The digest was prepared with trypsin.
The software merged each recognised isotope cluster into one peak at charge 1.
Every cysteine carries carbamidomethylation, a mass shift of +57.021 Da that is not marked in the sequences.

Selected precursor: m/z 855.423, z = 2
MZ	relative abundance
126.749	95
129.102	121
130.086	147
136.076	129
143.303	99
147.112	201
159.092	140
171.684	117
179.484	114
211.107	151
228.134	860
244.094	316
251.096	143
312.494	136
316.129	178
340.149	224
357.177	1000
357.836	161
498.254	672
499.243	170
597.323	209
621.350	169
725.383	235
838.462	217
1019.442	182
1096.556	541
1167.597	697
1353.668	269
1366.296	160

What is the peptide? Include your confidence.
  LNEWAEELQVYSTK (prob. 99%)

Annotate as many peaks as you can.
129.102 [y1-H2O]; 130.086 [y1-NH3]; 136.076 [immonium Y]; 147.112 [y1]; 159.092 [immonium W]; 211.107 [b2-NH3]; 228.134 [b2]; 244.094 [internal NE]; 316.129 [internal EW]; 340.149 [b3-NH3]; 357.177 [b3]; 498.254 [y4]; 597.323 [y5]; 725.383 [y6]; 838.462 [y7]; 1096.556 [y9]; 1167.597 [y10]; 1353.668 [y11]

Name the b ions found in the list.
b2 and b3.

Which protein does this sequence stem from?
Ras-related protein Rab-18A (LOC113496589, A0A7E5VTR7, Trichoplusia ni), residues 100 to 113.

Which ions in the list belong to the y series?
y1, y4, y5, y6, y7, y9, y10 and y11.

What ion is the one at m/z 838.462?
For m/z 838.462, the assignment is y7: the last 7 residues (LQVYSTK), charge 1+.